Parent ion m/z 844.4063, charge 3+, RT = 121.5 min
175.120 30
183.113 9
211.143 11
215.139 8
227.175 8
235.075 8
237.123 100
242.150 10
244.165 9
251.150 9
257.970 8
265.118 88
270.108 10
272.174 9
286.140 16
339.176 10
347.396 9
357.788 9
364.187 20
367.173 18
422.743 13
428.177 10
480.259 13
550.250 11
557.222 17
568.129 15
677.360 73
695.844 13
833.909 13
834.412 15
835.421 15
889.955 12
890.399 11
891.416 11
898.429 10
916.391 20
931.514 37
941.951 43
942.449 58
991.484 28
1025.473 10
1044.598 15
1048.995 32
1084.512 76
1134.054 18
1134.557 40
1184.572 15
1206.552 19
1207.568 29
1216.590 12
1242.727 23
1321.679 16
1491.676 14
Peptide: TYVADVSEYLGSNSPRDPYLER
Chance of being right: 90%
Other contenders: -
Modified residues: none
Formula: C111H167N29O39
Theoretical neutral mass: 2530.1976 Da
Explained intensity: 59%
Bonds covered: 10 of 21
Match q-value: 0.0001
Neutral mass: 2530.197 Da
Order taken from the database: T1-Y2, Y9-L10, G11-D17, P18-E21
Explained peaks:
  175.120 y(1)
  677.360 y(5)
  695.844 y(12)++
  833.909 y(14)++
  898.429 y(15)++
  941.951 y(16)++
  991.484 y(17)++
  1048.995 y(18)++
  1084.512 y(19)++
  1134.054 y(20)++
  265.118 b(2)
  364.187 b(3)
  550.250 b(5)
  237.123 a(2)
  286.140 VAD internal
  834.412 y(14)++ isotope
  942.449 y(16)++ isotope
  1134.557 y(20)++ isotope

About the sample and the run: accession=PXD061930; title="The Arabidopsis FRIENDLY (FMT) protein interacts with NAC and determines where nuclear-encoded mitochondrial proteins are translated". Source species: Arabidopsis thaliana. Sample details: material: seedlings; time: 8 days growth, 6 h biotin labelling; medium: liquid medium; extract: streptavidin-purified biotinylated proteins, on-bead trypsin digest. enzyme=trypsin. The experiment used Q Exactive Plus as its mass spectrometer.